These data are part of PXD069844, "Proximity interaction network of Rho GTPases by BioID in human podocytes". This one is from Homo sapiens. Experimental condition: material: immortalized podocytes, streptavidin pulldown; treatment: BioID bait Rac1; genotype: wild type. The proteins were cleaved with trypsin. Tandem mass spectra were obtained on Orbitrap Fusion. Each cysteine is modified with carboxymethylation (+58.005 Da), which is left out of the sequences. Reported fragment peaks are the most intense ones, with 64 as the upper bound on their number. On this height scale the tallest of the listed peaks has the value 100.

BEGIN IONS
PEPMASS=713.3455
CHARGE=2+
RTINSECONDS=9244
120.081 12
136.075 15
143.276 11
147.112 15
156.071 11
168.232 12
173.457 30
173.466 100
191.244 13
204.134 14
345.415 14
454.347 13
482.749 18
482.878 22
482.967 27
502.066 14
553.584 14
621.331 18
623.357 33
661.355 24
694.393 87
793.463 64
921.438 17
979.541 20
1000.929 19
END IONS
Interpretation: LGCDWVATIFSR
Probability correct: 0.90
Other possibilities: -
Calculated mass: 1424.6758 Da
Precursor error: +0.4 ppm
Share of listed intensity explained: 34%
Cleavages seen: 4 of 11
From protein: Ubiquitin-associated and SH3 domain-containing protein B (UBASH3B, Q8TF42)
Measured neutral mass: 1424.676 Da
Stretches of unproven order: L1-D4, T8-R12
What each peak is: y5 (623.357); y6 (694.393); y7 (793.463); y8 (979.541); immonium F (120.081)